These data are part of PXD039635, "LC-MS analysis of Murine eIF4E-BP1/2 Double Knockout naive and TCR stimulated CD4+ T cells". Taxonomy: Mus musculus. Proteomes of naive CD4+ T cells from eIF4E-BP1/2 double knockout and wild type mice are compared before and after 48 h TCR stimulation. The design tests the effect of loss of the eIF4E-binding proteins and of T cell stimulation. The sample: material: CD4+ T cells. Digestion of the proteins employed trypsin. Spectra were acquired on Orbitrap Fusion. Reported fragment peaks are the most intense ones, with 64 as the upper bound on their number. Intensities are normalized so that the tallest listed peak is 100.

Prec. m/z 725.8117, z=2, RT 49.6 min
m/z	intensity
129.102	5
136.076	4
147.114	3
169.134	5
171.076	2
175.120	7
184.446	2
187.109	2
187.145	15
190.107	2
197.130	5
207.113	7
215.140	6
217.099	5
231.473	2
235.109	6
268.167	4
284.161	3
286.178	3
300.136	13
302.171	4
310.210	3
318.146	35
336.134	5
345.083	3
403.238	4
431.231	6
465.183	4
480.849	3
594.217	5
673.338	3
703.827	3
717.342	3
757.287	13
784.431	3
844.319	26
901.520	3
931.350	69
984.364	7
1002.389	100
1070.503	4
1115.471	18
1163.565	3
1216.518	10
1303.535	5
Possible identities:
  FSTIASSYEEC[Carboxymethyl]R, probability 99%
Modifications: carboxymethylation on C11
Chemical formula: C61H91N15O24S
Precursor mass error: +0.4 ppm
Explained intensity: 80%
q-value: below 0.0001
From protein: Dipeptidyl peptidase 3 (Dpp3, Q99KK7)
Position in protein: 499-510
Protein's organism: Mus musculus
Precursor neutral mass: 1449.609 Da
Ion assignments: 136.076 is immonium Y; 175.120 is y1; 187.145 is int TI-CO; 197.130 is int TI-H2O; 207.113 is a2; 215.140 is int TI; 217.099 is b2-H2O; 235.109 is b2; 268.167 is int TIA-H2O; 284.161 is int STI-H2O; 286.178 is int TIA; 302.171 is int STI; 318.146 is b3-H2O; 336.134 is y2; 431.231 is b4-H2O; 465.183 is y3; 594.217 is y4; 757.287 is y5; 844.319 is y6; 931.350 is y7; 984.364 is y8-H2O; 1002.389 is y8; 1216.518 is y10; 1303.535 is y11